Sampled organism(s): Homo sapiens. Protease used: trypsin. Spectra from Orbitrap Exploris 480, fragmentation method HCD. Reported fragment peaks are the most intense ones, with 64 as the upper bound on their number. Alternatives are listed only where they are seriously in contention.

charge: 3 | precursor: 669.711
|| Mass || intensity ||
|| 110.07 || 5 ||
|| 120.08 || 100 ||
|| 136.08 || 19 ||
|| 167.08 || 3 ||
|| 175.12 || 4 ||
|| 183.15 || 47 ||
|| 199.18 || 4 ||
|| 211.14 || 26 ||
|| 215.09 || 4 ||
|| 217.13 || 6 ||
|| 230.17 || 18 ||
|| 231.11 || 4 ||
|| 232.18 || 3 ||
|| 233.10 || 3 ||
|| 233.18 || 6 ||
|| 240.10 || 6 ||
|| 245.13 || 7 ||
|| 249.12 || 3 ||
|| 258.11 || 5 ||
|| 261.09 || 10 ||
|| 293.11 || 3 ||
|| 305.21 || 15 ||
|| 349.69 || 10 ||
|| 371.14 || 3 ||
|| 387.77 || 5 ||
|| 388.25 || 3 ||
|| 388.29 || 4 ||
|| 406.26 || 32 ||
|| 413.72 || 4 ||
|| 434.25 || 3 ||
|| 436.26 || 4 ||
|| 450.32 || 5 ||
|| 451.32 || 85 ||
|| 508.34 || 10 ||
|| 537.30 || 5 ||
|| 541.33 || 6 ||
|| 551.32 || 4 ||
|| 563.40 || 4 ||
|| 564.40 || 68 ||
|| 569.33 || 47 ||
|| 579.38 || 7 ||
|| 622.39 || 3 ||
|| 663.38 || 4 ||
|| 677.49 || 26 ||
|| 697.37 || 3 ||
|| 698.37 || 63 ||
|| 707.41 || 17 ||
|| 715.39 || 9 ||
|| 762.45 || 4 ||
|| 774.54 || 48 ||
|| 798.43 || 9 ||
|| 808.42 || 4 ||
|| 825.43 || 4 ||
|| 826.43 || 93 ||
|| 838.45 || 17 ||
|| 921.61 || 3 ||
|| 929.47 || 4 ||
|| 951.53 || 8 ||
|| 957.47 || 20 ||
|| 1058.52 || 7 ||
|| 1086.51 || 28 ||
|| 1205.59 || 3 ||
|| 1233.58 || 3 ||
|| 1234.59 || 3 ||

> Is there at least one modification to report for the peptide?
Yes, report a TMTpro tag on the N-terminus and a TMTpro tag on K11.

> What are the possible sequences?
[+304.2071]-TYEQMEFPLLK[+304.2071], very high

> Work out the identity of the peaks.
451.32: y1 +K[+304.2071], 564.40: y2 +L, 677.49: y3 +L, 774.54: y4 +P, 387.77: y4^2+, 921.61: y5 +F, 406.26: b1 +[+304.2071]-T, 569.33: b2 +Y, 698.37: b3 +E, 826.43: b4 +Q, 957.47: b5 +M, 1086.51: b6 +E, 1233.58: b7 +F, 551.32: b2-H2O, 808.42: b4-H2O, 541.33: a2, 798.43: a4, 929.47: a5, 1058.52: a6, 1205.59: a7, 183.15: internal PL-CO, 211.14: internal PL, 217.13: internal FP-CO, 233.10: internal ME-CO, 240.10: internal EQ-H2O, 245.13: internal FP, 258.11: internal EQ, 261.09: internal ME, 293.11: internal YE, 120.08: immonium F, 136.08: immonium Y, 305.21: whole tag, 1234.59: b7 M+1